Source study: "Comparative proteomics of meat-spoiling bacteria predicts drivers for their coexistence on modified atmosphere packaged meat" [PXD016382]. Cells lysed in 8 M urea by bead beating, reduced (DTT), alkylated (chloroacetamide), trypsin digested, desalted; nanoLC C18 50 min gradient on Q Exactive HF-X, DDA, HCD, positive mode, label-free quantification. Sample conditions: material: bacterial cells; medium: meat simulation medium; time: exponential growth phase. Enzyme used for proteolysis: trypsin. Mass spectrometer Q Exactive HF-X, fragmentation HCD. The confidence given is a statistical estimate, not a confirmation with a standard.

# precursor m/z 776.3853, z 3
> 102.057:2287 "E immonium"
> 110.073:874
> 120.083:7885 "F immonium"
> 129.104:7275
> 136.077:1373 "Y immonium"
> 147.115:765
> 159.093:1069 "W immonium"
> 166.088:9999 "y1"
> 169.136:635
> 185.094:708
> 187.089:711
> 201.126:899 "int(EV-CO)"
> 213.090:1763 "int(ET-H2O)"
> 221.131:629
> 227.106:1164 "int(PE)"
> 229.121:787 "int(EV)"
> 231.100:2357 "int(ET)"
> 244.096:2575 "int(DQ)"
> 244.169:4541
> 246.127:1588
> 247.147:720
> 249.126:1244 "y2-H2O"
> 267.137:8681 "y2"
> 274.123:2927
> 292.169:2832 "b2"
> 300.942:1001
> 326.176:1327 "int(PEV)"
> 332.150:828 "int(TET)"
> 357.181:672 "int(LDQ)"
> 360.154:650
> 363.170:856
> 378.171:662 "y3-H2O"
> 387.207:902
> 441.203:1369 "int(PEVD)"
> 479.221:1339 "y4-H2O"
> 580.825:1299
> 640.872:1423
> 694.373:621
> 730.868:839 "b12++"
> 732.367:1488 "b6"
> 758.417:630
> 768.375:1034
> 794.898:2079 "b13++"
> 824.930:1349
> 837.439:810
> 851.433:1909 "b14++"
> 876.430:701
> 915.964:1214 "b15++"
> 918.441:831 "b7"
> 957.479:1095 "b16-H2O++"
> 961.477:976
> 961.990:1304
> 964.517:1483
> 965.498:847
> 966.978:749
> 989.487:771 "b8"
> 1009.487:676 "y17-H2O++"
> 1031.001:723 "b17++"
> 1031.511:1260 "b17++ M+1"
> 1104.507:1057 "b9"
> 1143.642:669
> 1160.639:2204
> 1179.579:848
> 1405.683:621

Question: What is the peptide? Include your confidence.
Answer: KYPEVDWADKLDQIETETF
Posterior probability: 99%

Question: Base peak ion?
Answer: Assignment for m/z 166.088: y1, i.e. the last residue (F), charge 1+.